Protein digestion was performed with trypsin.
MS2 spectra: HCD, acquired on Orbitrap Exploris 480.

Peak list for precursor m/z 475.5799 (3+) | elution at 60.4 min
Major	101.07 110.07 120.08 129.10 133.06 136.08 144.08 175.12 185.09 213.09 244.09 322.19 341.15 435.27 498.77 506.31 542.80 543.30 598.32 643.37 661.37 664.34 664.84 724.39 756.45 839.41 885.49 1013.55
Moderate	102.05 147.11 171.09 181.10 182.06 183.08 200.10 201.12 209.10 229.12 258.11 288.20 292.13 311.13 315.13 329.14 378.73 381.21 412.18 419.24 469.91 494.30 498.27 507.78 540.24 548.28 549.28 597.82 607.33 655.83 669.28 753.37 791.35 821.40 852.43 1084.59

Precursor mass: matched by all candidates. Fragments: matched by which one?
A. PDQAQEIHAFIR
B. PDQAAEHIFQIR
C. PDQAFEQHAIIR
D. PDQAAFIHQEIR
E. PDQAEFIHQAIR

Answer: A, PDQAQEIHAFIR.

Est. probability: 0.99
Ion assignments:
101.07,immonium Q
102.05,immonium E
110.07,immonium H
120.08,immonium F
175.12,y1
185.09,a2
200.10,internal QA
209.10,internal HA
213.09,b2
244.09,internal DQ
258.11,internal QE
288.20,y2
311.13,internal AQE-H2O
315.13,internal DQA
322.19,y5²⁺
329.14,internal AQE
341.15,b3
378.73,y6²⁺
412.18,b4
435.27,y3
469.91,parent-NH3³⁺
498.27,y8-H2O²⁺
498.77,y8-NH3²⁺
506.31,y4
540.24,b5
542.80,y9²⁺
543.30,y9²⁺ 13C
597.82,y10-H2O²⁺
598.32,y10-NH3²⁺
643.37,y5
655.83,y11-NH3²⁺
664.34,y11²⁺
664.84,y11²⁺ 13C
669.28,b6
756.45,y6
885.49,y7
1013.55,y8
1084.59,y9